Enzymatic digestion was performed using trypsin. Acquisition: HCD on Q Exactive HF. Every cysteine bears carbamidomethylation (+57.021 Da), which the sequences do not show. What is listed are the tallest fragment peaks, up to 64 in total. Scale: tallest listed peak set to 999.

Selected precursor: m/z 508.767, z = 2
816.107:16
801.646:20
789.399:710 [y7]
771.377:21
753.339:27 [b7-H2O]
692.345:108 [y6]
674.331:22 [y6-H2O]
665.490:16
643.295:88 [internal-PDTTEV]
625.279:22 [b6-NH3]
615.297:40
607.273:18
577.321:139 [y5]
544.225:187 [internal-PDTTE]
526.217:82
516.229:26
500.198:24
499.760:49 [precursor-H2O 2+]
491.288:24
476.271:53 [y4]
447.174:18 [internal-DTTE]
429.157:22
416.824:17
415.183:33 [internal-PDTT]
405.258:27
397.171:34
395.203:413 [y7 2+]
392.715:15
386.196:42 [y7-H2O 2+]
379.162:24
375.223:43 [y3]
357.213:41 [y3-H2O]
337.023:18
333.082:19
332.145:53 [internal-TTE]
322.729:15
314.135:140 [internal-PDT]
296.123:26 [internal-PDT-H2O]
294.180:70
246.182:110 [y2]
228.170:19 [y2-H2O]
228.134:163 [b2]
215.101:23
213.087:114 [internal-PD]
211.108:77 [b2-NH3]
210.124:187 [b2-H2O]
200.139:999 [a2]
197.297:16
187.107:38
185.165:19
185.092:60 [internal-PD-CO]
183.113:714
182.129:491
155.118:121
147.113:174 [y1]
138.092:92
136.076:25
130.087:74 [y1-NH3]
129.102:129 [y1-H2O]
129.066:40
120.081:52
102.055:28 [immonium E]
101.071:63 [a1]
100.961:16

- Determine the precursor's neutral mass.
  1015.519 Da [(m/z − 1.00728) × 2].

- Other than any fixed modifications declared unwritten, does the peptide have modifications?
  No, none to report.

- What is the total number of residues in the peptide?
  9 residues.

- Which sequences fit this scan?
  QVPDTTEVK (confidence 99%)

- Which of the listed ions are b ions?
  b2.

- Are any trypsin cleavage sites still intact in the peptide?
  None.

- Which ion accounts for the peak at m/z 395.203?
  Peak m/z 395.203 -> y7 2+: the last 7 residues (PDTTEVK), charge 2+.

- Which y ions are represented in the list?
  y1, y2, y3, y4, y5, y6 and y7.